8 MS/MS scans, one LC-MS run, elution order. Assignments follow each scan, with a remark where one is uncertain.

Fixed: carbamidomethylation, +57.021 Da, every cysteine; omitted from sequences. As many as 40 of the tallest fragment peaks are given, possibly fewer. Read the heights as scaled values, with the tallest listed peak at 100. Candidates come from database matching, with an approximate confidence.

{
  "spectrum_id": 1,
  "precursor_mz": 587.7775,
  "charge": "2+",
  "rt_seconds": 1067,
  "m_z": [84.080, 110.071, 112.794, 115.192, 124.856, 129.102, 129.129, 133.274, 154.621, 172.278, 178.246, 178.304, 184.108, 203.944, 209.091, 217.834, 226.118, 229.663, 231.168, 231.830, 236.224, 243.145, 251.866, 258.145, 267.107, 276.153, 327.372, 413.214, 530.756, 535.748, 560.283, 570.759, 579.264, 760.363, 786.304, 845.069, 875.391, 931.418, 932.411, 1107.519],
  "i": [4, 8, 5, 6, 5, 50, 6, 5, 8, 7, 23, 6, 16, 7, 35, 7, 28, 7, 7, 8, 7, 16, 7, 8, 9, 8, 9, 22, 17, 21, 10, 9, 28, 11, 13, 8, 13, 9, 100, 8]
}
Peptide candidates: {"NKGN[Deamidated]EAFHEK": "confident, 99%"}
Fragment assignments: {"84.080": "immonium K-NH3", "110.071": "immonium H", "129.102": "y1-H2O", "226.118": "b2-NH3", "243.145": "b2", "258.145": "y2-H2O", "267.107": "int HE", "276.153": "y2", "413.214": "y3", "530.756": "y9(2+)", "560.283": "y4", "579.264": "parent-NH3(2+)", "760.363": "y6", "875.391": "y7", "932.411": "y8"}

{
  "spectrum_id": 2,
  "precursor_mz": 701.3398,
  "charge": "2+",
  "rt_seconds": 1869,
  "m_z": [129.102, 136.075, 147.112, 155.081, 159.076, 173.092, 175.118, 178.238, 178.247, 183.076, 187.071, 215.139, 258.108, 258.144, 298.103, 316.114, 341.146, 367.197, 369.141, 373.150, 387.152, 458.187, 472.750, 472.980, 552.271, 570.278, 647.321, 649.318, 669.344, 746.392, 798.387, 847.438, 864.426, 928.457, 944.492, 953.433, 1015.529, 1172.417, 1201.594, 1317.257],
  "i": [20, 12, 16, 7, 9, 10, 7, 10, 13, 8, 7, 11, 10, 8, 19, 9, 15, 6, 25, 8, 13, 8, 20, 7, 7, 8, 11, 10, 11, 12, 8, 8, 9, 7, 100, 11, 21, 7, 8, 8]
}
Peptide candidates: {"EADAAPTVE[Methyl]EVEK": "tentative, 45%", "EADAAPTVEE[Methyl]VEK": "tentative, 40%"}
Fragment assignments, taking the likeliest candidate: {"129.102": "y1-H2O", "147.112": "y1", "159.076": "int AD-CO", "173.092": "a2", "183.076": "b2-H2O", "187.071": "int AD", "258.108": "int ADA", "258.144": "y2-H2O", "298.103": "b3-H2O", "316.114": "b3", "369.141": "b4-H2O", "387.152": "b4", "458.187": "b5", "472.750": "y8(2+)", "570.278": "int PTVE[Methyl]E", "647.321": "y5", "669.344": "int PTVE[Methyl]EV", "746.392": "y6", "847.438": "y7", "944.492": "y8", "1015.529": "y9", "1201.594": "y11"}

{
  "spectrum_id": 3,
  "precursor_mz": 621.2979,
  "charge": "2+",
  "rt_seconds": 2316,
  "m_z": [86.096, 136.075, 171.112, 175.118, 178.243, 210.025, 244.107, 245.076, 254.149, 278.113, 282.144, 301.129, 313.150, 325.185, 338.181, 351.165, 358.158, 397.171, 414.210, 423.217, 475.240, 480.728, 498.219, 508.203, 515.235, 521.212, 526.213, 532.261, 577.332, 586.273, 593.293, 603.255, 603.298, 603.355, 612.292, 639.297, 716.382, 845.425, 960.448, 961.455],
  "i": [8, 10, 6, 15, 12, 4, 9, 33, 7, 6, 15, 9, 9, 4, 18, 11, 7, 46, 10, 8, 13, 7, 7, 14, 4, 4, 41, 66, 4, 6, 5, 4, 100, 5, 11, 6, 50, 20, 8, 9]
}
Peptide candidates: {"[Glu->pyro-Glu]-EGLDELAGHYR": "leaning, 75%"}
Fragment assignments: {"86.096": "immonium L/I", "136.075": "immonium Y", "171.112": "int GL", "175.118": "y1", "245.076": "int DE", "254.149": "a3", "282.144": "b3", "301.129": "int HY", "338.181": "y2", "358.158": "int LDE", "397.171": "b4", "414.210": "y7-H2O(2+)", "423.217": "y7(2+)", "475.240": "y3", "480.728": "y8(2+)", "498.219": "a5", "508.203": "b5-H2O", "515.235": "y4-NH3", "526.213": "b5", "532.261": "y4", "586.273": "y5-NH3", "603.298": "y5", "612.292": "parent-H2O(2+)", "639.297": "b6", "716.382": "y6", "845.425": "y7", "960.448": "y8", "961.455": "y8 13C"}

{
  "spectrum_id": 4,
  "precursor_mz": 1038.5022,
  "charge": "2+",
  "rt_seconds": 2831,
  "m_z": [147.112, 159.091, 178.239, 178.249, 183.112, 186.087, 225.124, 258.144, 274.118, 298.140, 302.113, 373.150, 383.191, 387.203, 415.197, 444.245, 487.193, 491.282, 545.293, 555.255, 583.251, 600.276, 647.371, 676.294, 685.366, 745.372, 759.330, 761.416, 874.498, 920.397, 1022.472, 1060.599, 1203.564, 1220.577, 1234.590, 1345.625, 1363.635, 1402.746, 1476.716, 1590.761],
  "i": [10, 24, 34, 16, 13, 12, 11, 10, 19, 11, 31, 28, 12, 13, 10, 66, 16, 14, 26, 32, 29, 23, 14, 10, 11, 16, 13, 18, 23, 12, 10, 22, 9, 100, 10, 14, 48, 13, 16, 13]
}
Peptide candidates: {"IDWANIE[Methyl]PTYNAETPAEK": "fairly confident, 90%"}
Fragment assignments: {"147.112": "y1", "159.091": "immonium W", "186.087": "int AN", "258.144": "y2-H2O", "274.118": "int DW-CO", "298.140": "int PAE", "302.113": "int DW", "373.150": "int DWA", "387.203": "a3", "415.197": "b3", "444.245": "y4", "487.193": "int DWAN", "545.293": "y5", "583.251": "b5-NH3", "600.276": "b5", "676.294": "int PTYNAE", "745.372": "y7", "1022.472": "y9", "1220.577": "y11", "1345.625": "y12-H2O", "1363.635": "y12", "1476.716": "y13", "1590.761": "y14"}

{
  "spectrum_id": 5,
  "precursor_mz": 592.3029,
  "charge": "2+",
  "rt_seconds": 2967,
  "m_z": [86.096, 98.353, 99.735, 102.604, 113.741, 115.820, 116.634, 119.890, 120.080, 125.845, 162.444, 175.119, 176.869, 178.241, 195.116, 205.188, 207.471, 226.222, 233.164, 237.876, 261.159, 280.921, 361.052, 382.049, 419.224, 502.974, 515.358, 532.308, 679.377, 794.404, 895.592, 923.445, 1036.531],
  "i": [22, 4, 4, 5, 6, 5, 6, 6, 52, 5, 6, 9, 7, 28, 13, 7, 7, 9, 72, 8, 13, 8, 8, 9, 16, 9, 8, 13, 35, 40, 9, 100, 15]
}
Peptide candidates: {"FLEDFLE[Methyl]TR": "fairly confident, 90%"}
Fragment assignments: {"86.096": "immonium L/I", "120.080": "immonium F", "175.119": "y1", "233.164": "a2", "261.159": "b2", "419.224": "y3", "532.308": "y4", "679.377": "y5", "794.404": "y6", "923.445": "y7", "1036.531": "y8"}

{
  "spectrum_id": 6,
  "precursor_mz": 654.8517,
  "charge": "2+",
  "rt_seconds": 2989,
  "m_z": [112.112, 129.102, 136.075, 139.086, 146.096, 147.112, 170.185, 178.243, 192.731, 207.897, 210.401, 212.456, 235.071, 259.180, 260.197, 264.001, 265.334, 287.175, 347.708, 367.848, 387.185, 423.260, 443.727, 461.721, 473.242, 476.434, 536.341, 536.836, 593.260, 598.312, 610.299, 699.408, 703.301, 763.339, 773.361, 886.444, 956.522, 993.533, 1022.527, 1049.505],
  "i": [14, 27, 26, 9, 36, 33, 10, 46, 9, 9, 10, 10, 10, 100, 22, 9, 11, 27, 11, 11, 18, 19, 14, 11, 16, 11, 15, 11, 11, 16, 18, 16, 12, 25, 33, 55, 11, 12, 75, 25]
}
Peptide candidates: {"[Delta:H(2)C(2)]-LFADHYLYIK": "leaning, 65%"}
Fragment assignments: {"112.112": "a1", "129.102": "y1-H2O", "136.075": "immonium Y", "147.112": "y1", "259.180": "a2", "260.197": "y2", "287.175": "b2", "387.185": "b6(2+)", "423.260": "y3", "443.727": "b7(2+)", "473.242": "b4", "536.341": "y4", "610.299": "b5", "699.408": "y5", "773.361": "b6", "886.444": "b7", "1022.527": "y8", "1049.505": "b8"}

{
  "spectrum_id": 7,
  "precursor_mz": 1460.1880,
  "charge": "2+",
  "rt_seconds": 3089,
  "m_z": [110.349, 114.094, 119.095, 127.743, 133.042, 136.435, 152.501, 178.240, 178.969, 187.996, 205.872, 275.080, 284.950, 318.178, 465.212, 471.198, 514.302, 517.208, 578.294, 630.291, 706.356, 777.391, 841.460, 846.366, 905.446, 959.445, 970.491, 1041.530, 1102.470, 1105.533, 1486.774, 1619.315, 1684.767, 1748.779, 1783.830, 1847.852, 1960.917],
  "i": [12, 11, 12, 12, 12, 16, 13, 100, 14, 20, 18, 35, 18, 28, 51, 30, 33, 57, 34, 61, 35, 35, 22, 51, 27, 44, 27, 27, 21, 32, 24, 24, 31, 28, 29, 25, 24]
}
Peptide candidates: no peptide assigned

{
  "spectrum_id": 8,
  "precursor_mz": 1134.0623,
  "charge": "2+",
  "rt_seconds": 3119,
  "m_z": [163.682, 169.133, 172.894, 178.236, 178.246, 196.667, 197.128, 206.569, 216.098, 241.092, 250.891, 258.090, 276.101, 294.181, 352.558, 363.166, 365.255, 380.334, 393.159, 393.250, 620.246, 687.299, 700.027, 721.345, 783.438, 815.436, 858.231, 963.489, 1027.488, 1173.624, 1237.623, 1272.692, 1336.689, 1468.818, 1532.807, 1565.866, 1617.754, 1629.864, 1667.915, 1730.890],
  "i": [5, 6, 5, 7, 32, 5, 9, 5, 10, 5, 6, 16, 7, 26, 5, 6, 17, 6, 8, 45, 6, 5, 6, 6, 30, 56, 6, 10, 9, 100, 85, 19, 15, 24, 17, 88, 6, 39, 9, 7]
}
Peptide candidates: {"GSMFNTPPVVPIYTAM[Oxidation]E[Methyl]NLR": "doubtful, 35%"}
Fragment assignments: {"258.090": "b3-H2O", "276.101": "b3", "294.181": "int PPV", "363.166": "int FNT", "393.159": "int MFN", "393.250": "int PPVV", "620.246": "b6-H2O", "783.438": "y14-CH4SO(2+)", "815.436": "y14(2+)", "963.489": "y8-CH4SO", "1027.488": "y8", "1173.624": "y10-CH4SO", "1237.623": "y10", "1272.692": "y11-CH4SO", "1336.689": "y11", "1468.818": "y13-CH4SO", "1532.807": "y13", "1565.866": "y14-CH4SO", "1629.864": "y14"}

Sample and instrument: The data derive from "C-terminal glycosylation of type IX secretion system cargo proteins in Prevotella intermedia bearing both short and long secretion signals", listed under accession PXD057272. The sample originates from Prevotella intermedia ATCC 25611 = DSM 20706. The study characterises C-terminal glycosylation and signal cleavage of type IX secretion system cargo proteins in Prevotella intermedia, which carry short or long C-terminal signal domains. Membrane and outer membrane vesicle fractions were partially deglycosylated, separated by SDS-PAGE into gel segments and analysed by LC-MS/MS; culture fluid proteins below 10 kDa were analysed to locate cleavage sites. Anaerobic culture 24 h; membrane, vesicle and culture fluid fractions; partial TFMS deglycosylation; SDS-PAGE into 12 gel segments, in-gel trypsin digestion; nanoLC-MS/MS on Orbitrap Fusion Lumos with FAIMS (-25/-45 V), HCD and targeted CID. Sample details: strain: ATCC 25611; medium: brain-heart infusion and tryptic soy broth with hemin, vitamin K and cysteine; time: 24 h growth. For digestion, trypsin was used. Fragmentation was carried out by HCD, with Orbitrap Fusion Lumos as the instrument.